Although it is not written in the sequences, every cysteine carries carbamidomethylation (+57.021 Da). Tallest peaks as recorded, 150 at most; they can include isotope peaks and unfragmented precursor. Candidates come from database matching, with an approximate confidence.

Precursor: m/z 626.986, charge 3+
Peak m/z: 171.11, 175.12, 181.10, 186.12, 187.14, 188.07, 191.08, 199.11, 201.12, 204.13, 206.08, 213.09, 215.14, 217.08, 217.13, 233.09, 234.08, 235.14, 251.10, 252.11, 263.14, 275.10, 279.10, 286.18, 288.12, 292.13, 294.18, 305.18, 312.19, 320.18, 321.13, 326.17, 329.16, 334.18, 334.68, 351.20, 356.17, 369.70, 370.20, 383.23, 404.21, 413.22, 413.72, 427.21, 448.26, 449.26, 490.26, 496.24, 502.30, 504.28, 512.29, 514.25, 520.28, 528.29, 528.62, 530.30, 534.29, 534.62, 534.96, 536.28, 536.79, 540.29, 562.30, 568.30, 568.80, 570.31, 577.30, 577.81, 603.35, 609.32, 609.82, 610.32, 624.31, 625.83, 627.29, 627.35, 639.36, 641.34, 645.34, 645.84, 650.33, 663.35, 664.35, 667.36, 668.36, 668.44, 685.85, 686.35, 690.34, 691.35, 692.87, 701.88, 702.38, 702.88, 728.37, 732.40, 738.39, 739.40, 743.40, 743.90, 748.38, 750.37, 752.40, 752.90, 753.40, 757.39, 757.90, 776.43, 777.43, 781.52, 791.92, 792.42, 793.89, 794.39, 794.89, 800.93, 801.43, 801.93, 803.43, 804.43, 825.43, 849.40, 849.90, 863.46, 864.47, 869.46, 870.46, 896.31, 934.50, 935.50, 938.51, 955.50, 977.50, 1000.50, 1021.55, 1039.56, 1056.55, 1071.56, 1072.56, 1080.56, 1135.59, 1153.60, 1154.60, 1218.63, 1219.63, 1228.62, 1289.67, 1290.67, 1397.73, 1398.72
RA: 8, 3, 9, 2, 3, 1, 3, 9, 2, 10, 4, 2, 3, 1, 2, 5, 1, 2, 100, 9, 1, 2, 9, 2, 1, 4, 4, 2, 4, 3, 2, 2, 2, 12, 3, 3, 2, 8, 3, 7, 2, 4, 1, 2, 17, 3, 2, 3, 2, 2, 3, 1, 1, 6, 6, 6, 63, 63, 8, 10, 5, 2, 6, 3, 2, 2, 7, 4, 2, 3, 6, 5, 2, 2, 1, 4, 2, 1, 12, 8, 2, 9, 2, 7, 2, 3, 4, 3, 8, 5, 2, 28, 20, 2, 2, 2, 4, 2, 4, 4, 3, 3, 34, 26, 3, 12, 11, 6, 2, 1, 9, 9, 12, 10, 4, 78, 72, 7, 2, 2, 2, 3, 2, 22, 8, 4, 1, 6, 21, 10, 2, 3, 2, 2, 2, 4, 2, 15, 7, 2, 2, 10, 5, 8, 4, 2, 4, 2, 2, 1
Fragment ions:
204.13: y2
351.20: y3
448.26: y4
562.30: y5
663.35: y6
776.43: y7
863.46: y8
934.50: y9
1071.56: y10
536.28: y10^2
1218.63: y11
609.82: y11^2
1289.67: y12
645.34: y12^2
701.88: y13^2
752.40: y14^2
800.93: y15^2
534.29: y15^3
279.10: b2
186.12: y2-18
692.87: y13-18^2
743.40: y14-18^2
791.92: y15-18^2
251.10: a2
171.11: PT-28 internal
181.10: PT-18 internal
187.14: TL-28 internal
199.11: PT internal
201.12: SL internal
215.14: TL internal
286.18: TLA internal
294.18: PTL-18 internal
312.19: PTL internal
356.17: AFH internal
383.23: PTLA internal
530.30: PTLAF internal
667.36: PTLAFH internal
252.11: a2 13C
449.26: y4 13C
534.62: y15^3 13C
534.96: y15^3 13C2
536.79: y10^2 13C
610.32: y11^2 13C
645.84: y12^2 13C
664.35: y6 13C
668.36: PTLAFH internal 13C
702.38: y13^2 13C
702.88: y13^2 13C2
743.90: y14-18^2 13C
752.90: y14^2 13C
753.40: y14^2 13C2
777.43: y7 13C
792.42: y15-18^2 13C
801.43: y15^2 13C
801.93: y15^2 13C2
864.47: y8 13C
935.50: y9 13C
1072.56: y10 13C
1219.63: y11 13C
1290.67: y12 13C
Leading candidate: DYPTLAFHASLTNPFGK
Estimated probability: 0.99
Modified residues: none
Chemical formula: C88H127N21O25
Monoisotopic mass: 1877.9312 Da
Protein's organism: Cricetulus griseus
Precursor neutral mass: 1877.936 Da
Residues whose order the peaks leave open: D1-Y2, G16-K17

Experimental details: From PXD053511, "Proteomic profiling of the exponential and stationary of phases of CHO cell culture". The sample was sourced from Cricetulus griseus. Recorded for this sample: strain: CHO-K1GS (non-antibody producing); material: cell pellet; medium: CD FortiCHO with 4 mM L-glutamine; treatment: cycloheximide before harvest; dose: 100 µg/ml for 5 min; time: 96 h (exponential phase). Digestion: trypsin. MS instrument: Orbitrap Eclipse | fragmentation: HCD.